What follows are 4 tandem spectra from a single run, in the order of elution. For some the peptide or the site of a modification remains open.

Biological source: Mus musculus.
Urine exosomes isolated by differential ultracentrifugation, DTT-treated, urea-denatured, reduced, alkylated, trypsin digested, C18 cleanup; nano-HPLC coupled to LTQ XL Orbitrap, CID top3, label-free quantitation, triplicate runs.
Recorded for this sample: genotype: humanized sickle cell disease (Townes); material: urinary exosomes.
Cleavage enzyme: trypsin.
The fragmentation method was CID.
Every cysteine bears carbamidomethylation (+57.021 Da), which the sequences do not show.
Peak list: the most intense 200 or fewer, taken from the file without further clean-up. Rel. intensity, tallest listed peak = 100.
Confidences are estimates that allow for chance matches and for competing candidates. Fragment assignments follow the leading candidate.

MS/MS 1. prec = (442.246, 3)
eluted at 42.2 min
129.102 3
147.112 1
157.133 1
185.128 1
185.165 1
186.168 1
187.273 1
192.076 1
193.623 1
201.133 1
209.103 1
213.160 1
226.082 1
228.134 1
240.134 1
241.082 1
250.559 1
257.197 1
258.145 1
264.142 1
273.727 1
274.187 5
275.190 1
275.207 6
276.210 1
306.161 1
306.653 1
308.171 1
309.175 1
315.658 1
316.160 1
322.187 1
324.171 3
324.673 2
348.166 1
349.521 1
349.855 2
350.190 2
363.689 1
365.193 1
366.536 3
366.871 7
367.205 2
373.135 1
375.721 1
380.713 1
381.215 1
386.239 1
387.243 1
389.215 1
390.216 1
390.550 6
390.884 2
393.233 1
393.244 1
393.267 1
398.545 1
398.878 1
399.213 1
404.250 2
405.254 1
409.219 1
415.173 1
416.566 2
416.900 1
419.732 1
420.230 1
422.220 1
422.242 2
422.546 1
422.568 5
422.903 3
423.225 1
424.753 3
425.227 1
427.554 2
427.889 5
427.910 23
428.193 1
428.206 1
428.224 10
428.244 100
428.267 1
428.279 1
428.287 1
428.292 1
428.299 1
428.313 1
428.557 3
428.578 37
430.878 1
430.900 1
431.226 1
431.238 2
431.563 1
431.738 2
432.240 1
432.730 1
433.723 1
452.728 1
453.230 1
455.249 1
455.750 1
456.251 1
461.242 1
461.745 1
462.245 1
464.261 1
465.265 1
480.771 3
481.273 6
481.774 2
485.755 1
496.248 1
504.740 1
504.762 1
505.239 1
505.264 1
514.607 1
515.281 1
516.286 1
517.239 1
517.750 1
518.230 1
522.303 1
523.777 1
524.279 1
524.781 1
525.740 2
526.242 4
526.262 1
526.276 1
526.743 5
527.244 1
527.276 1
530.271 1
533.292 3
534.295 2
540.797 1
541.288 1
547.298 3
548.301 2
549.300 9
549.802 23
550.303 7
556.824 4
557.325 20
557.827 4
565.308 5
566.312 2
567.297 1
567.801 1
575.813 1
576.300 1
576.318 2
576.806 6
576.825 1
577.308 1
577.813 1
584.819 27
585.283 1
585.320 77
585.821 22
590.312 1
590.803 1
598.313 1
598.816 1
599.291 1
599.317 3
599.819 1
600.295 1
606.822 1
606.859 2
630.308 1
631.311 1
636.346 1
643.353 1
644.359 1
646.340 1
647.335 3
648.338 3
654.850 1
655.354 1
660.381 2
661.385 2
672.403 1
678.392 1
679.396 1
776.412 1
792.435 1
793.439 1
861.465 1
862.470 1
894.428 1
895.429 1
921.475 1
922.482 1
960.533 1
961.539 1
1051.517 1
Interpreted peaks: y1 147.112, y2 275.207, y3 404.250, y4 533.292, y5 647.335, y5++ 324.171, y6++ 380.713, y7 861.465, y7++ 431.238, y8 960.533, y8++ 480.771, y9++ 549.300, y9+++ 366.536, y10++ 584.819, y10+++ 390.216, b2 228.134, b3 365.193, b4 464.261, b5 565.308, b6 678.392, b7 792.435, b8 921.475, b8++ 461.242, y2-H2O 257.197, y3-H2O 386.239, y3-H2O++ 193.623, y4-H2O 515.281, y4-H2O++ 258.145, y5-NH3 630.308, y5-NH3++ 315.658, y10-H2O++ 575.813, y10-NH3++ 576.300, b5-H2O 547.298, b6-H2O 660.381, b8-NH3++ 452.728, a1 129.102, y2 isotope 276.210, y5-NH3++ isotope 316.160, y5++ isotope 324.673, y6++ isotope 381.215, y3 isotope 405.254, y7++ isotope 431.738, y7++ 2nd isotope 432.240, b8-NH3++ isotope 453.230, b8++ isotope 461.745, b8++ 2nd isotope 462.245, b4 isotope 465.265, y4-H2O isotope 516.286, y4 isotope 534.295, b5-H2O isotope 548.301, b5 isotope 566.312, y5-NH3 isotope 631.311, y5 isotope 648.338, b6 isotope 679.396, b8 isotope 922.482, y8 isotope 961.539
Assignment: [+43.0058]-IAHVTLNEEKK
ID confidence: high
Close rivals: none found

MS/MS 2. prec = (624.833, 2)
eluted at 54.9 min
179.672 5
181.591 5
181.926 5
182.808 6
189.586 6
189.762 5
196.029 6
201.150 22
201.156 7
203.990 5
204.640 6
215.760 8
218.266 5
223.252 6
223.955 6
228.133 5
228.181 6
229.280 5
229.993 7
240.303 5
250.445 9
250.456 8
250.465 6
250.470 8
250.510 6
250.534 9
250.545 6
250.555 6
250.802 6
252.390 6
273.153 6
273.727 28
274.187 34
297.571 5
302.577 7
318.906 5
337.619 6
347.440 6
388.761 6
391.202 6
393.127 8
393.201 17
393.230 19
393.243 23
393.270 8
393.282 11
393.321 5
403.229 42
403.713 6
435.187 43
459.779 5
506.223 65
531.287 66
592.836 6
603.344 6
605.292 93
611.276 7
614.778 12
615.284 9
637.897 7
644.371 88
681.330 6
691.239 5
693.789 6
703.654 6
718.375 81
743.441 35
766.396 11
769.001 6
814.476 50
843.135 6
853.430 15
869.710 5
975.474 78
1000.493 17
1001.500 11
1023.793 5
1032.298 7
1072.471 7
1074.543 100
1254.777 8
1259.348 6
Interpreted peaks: y2 274.187, y3 403.229, y4 531.287, y5 644.371, y6 743.441, y7 814.476, b3 435.187, b4 506.223, b5 605.292, b6 718.375, b8 975.474, b9 1074.543
Assignment: [+43.0058]-YDIAVIQEVR
ID confidence: high
Close rivals: none found

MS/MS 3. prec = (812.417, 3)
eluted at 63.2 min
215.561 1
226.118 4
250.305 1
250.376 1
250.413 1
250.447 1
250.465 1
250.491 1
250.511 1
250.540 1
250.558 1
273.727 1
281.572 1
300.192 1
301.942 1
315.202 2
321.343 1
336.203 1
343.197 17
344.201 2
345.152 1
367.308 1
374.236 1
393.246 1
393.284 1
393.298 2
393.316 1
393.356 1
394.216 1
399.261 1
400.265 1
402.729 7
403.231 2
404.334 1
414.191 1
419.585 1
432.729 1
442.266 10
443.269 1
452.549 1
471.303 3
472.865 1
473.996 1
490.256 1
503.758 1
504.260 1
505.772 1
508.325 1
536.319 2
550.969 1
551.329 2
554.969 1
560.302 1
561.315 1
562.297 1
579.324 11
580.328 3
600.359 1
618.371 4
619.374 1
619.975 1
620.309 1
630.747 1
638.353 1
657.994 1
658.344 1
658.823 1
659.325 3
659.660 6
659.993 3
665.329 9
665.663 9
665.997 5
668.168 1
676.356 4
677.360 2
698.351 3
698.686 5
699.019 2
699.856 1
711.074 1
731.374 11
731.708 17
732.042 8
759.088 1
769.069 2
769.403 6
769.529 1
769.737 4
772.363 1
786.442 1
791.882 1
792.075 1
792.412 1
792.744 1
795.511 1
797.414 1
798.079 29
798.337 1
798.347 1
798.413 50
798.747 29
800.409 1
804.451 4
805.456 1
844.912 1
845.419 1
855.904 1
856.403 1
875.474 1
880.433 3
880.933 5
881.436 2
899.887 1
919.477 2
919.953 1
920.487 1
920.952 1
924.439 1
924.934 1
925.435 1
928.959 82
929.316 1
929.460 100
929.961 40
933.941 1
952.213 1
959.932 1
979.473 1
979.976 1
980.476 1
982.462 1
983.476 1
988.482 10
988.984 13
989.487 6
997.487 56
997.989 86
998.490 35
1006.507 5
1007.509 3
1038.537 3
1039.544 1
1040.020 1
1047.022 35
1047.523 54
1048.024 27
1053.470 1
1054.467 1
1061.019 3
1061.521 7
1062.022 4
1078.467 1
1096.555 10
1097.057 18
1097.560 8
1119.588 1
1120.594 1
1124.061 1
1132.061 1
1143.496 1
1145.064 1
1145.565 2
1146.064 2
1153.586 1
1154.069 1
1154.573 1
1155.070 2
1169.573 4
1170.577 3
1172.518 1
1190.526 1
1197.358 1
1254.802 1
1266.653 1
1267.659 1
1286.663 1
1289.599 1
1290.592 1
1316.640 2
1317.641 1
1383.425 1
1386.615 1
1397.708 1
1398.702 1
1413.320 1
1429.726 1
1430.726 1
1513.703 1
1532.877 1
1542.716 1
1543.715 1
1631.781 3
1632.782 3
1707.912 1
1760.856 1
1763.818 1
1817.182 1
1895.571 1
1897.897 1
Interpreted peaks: y3 315.202, y4 471.303, y5 618.371, y6 804.451, y6++ 402.729, y7 919.477, y8 1006.507, y8++ 503.758, y9 1119.588, y9++ 560.302, y10 1266.653, y11 1397.708, y14++ 844.912, y15++ 880.433, y16++ 928.959, y17++ 997.487, y18++ 1047.022, y18+++ 698.351, y19++ 1096.555, y19+++ 731.374, y20+++ 769.069, b3 343.197, b4 442.266, b5 579.324, b9 875.474, b10 1038.537, b11 1169.573, b12 1316.640, b12++ 658.823, b13 1429.726, b15 1631.781, b18++ 1061.019, b20++ 1145.064, y6-NH3++ 394.216, y16-H2O++ 919.953, y17-NH3++ 988.984, b2-H2O 226.118, b5-H2O 561.315, a5 551.329, internal VVH 336.203, internal WFR 490.256, b3 isotope 344.201, y6++ isotope 403.231, b4 isotope 443.269, y8++ isotope 504.260, b5 isotope 580.328, y5 isotope 619.374, y18+++ isotope 698.686, y18+++ 2nd isotope 699.019, y19+++ isotope 731.708, y19+++ 2nd isotope 732.042, y20+++ isotope 769.403, y20+++ 2nd isotope 769.737, y6 isotope 805.456, y14++ isotope 845.419, y15++ isotope 880.933, y15++ 2nd isotope 881.436, y7 isotope 920.487, y16++ isotope 929.460, y16++ 2nd isotope 929.961, y17-NH3++ isotope 989.487, y17++ isotope 997.989, y17++ 2nd isotope 998.490, y8 isotope 1007.509, b10 isotope 1039.544, y18++ isotope 1047.523, y18++ 2nd isotope 1048.024, b18++ isotope 1061.521, b18++ 2nd isotope 1062.022, y19++ isotope 1097.057, y19++ 2nd isotope 1097.560, y9 isotope 1120.594, b20++ isotope 1145.565, b20++ 2nd isotope 1146.064, b11 isotope 1170.577, y10 isotope 1267.659, b12 isotope 1317.641, y11 isotope 1398.702, b13 isotope 1430.726, b15 isotope 1632.782
Assignment: [+43.0058]-SIVVHPAAGYMFLSDWFRPAK
ID confidence: moderate
Close rivals: none found

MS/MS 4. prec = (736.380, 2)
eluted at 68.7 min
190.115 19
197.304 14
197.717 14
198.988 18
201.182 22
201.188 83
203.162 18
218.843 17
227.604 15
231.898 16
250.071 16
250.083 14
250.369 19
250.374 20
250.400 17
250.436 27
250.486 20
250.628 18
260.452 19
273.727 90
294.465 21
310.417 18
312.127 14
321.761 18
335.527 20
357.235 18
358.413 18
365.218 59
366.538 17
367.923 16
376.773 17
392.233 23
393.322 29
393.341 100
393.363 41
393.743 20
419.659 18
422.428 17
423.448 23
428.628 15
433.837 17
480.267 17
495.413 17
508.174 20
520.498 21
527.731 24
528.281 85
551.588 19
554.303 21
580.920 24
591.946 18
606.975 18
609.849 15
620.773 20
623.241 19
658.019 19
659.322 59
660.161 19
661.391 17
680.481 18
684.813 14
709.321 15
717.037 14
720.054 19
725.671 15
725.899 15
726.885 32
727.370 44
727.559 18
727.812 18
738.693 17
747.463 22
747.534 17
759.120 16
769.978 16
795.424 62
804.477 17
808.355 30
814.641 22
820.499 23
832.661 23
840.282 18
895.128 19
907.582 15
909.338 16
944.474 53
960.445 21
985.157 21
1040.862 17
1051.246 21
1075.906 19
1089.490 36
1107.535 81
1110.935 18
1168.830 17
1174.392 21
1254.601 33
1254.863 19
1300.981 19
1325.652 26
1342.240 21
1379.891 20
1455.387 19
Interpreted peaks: y3 365.218, y4 528.281, y5 659.322, y8 960.445, y9 1089.490, b8 944.474, b9 1107.535, b10 1254.601, b11 1325.652, b7-H2O 795.424, prec-H2O++ 727.370
Assignment: [+43.0058]-ILLEETAMYFAK
ID confidence: high
Close rivals: none found